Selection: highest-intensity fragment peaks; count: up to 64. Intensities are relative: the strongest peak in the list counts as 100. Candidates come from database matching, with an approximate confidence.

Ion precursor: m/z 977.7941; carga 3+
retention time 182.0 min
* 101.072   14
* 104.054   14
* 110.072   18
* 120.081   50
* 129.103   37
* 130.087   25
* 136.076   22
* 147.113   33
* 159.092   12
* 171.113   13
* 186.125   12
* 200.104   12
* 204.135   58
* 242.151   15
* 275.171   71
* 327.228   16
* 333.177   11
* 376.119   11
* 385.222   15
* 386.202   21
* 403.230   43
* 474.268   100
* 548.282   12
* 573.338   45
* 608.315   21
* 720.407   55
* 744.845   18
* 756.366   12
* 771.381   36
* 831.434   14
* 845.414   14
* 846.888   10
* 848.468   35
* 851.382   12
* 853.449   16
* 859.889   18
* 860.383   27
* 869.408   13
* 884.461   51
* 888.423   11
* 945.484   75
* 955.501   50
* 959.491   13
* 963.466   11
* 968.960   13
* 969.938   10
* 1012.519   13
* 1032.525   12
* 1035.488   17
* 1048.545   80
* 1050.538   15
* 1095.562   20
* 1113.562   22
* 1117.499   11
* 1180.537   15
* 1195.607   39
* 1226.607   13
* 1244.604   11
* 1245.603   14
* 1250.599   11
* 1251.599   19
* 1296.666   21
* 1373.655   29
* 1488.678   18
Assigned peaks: y1 +K 147.113 | y2 +G 204.135 | y3 +A 275.171 | y4 +Q 403.230 | y5 +A 474.268 | y6 +V 573.338 | y7 +F 720.407 | y8 +Q 848.468 | y10 +AE 1048.545 | y11 +F 1195.607 | y12 +T 1296.666 | b2 +LG 171.113 | b3 +A 242.151 | b7 608.315 | b8 +Y 771.381 | b9 +I 884.461 | b10 +A 955.501 | b11 +G 1012.519 | b12 +T 1113.562 | b13 +M 1244.604 | b14 +E 1373.655 | b15 +D 1488.678 | b15(2+) 744.845 | y1-H2O 129.103 | y1-NH3 130.087 | y2-H2O 186.125 | y4-H2O 385.222 | y4-NH3 386.202 | y8-NH3 831.434 | y9-H2O 959.491 | b12-H2O 1095.562 | b12-H2O(2+) 548.282 | b13-H2O 1226.607 | b17-H2O(2+) 859.889 | internal AQ 200.104 | internal MED 376.119 | imm(Q) 101.072 | imm(M) 104.054 | imm(H) 110.072 | imm(F) 120.081 | imm(Y) 136.076 | b13+i 1245.603
First choice: LGAASAHYIAGTMEDM[Oxidation]TFAEQFVAQAGK (prob. 99%)
Mods: oxidation on M16; Theoretical neutral mass: 2930.3579 Da; Mass error: +0.9 ppm; Bond coverage: 22 of 27; Protein: 11-beta-hydroxysteroid dehydrogenase 1 (HSD11B1, P28845); Organism: Homo sapiens; Observed mass: 2930.360 Da

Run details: Species sampled: Homo sapiens. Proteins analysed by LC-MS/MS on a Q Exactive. Sample details: method: Q Exactive, LC-MS/MS. The experiment used HCD for fragmentation.